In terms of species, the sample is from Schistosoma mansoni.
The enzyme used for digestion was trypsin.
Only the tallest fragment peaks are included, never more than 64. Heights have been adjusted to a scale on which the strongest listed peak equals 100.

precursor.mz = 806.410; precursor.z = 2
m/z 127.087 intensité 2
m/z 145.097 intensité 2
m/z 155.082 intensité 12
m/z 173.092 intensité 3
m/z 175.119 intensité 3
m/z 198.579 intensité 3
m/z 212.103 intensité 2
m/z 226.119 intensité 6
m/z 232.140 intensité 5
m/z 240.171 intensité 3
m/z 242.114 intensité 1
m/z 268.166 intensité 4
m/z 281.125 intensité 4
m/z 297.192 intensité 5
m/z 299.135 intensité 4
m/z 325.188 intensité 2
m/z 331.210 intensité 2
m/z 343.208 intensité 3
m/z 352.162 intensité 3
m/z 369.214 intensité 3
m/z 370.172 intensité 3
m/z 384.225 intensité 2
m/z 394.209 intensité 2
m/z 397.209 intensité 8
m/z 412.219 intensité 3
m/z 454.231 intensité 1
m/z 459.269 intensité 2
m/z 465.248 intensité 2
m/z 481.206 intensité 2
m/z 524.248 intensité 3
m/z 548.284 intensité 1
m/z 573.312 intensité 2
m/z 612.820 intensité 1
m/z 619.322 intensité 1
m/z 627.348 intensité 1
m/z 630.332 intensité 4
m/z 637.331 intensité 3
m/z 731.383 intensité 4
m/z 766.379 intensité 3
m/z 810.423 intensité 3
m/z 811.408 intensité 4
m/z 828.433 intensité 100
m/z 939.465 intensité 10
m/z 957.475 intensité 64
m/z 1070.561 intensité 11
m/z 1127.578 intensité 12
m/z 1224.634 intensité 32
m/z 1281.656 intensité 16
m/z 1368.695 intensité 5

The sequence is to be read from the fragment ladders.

The 2+ precursor at m/z 806.410 corresponds to a neutral mass of 1610.805 Da.

y ladder (C-terminus first), start = water + proton (19.018):
y1 175.119: +156.101 = R
y2 232.140: +57.021 = G
y3 331.210: +99.070 = V
y4 459.269: +128.059 = Q
y5 573.312: +114.043 = N
y6 630.332: +57.020 = G
y7 731.383: +101.051 = T
y8 828.433: +97.050 = P
y9 957.475: +129.042 = E
y10 1070.561: +113.086 = L/I
y11 1127.578: +57.017 = G
y12 1224.634: +97.056 = P
y13 1281.656: +57.022 = G
y14 1368.695: +87.039 = S
What remains between the final y ion and the whole peptide (MH+)? 243.12 = a gap, perhaps D + K, or G + W, or R + S

The steps fix [gap 243.12]SGPGLEPTGNQVGR, where a mass stands for residues that they leave open. L stands for leucine or isoleucine, which have the same mass.

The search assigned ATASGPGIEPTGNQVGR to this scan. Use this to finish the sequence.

ATA weighs 243.122, for the gap of 243.12.
The peptide's calculated mass is 1610.801 Da.

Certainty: almost certain
Marked peaks: a2 = 145.097, b2-H2O = 155.082, b2 = 173.092, y1 = 175.119, internal GPG = 212.103, b3-H2O = 226.119, y2 = 232.140, internal SGP = 242.114, internal PGI = 268.166, internal SGPG = 299.135, internal GPGI = 325.188, y3 = 331.210, b5-H2O = 370.172, internal PGIE = 397.209, y4 = 459.269, b7-H2O = 524.248, y5 = 573.312, y12²⁺ = 612.820, y6 = 630.332, b8-H2O = 637.331, y7 = 731.383, b9-H2O = 766.379, y8-H2O = 810.423, y8-NH3 = 811.408, y8 = 828.433, y9-H2O = 939.465, y9 = 957.475, y10 = 1070.561, y11 = 1127.578, y12 = 1224.634, y13 = 1281.656, y14 = 1368.695